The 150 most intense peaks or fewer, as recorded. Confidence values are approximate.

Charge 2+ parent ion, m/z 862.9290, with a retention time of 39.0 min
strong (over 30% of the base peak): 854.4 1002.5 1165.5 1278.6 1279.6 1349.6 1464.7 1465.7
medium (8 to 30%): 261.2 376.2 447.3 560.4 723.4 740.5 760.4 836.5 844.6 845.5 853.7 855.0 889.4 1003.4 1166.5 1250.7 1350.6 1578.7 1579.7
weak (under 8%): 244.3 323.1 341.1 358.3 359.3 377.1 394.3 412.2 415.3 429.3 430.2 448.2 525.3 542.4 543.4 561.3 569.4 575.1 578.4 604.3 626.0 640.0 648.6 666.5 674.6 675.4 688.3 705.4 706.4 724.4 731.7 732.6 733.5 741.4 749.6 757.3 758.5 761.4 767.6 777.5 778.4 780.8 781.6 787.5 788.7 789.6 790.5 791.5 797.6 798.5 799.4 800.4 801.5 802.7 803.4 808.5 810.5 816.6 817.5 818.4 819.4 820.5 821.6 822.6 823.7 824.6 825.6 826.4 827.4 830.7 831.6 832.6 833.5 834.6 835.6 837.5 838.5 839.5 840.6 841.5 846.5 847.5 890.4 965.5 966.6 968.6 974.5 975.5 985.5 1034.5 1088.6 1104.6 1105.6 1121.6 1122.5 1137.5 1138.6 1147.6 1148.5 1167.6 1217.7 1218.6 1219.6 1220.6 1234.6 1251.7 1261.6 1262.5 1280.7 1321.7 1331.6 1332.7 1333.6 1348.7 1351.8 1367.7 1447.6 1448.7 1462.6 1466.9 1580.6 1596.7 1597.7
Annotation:
ion	m/z
b12	1464.7
b10	1278.6
b12 M+1	1465.7
b9	1165.5
b11	1349.6
b8	1002.5
p-H2O²⁺	854.4
b10 M+1	1279.6
b11 M+1	1350.6
b9 M+1	1166.5
y2	261.2
y6	723.4
y5	560.4
y4	447.3
b8 M+1	1003.4
b13 M+1	1579.7
b13	1578.7
b7	889.4
y3	376.2
y7	836.5
b6	760.4
a10	1250.7
y12²⁺	740.5
y9	1121.6
y6 M+1	724.4
b7 M+1	890.4
y8	965.5
b9-NH3	1148.5
y9-NH3	1104.6
y7 M+1	837.5
y7-H2O	818.4
y10	1234.6
y11	1348.7
y9 M+1	1122.5
y4-NH3	430.2
b6 M+1	761.4
b10-NH3	1261.6
b12-NH3	1447.6
b11-NH3	1332.7
b8-NH3	985.5
b9-H2O	1147.6
y8 M+1	966.6
b5	604.3
y4 M+1	448.2
b10-NH3 M+1	1262.5
y10-NH3	1217.7
b12-NH3 M+1	1448.7
b11-NH3 M+1	1333.6
y9-NH3 M+1	1105.6
Match: MNMNLRELYLADNK - 99%
Chemical formula: C73H121N21O23S2
Theoretical neutral mass: 1723.8386 Da
Precursor mass error: +2.8 ppm
Bond coverage: 12 of 13

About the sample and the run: Fragment spectra were generated by CID and measured on Orbitrap Fusion ETD. MS2 resolution: low (0.5 m/z tolerance). These are synthetic peptides, not a digest.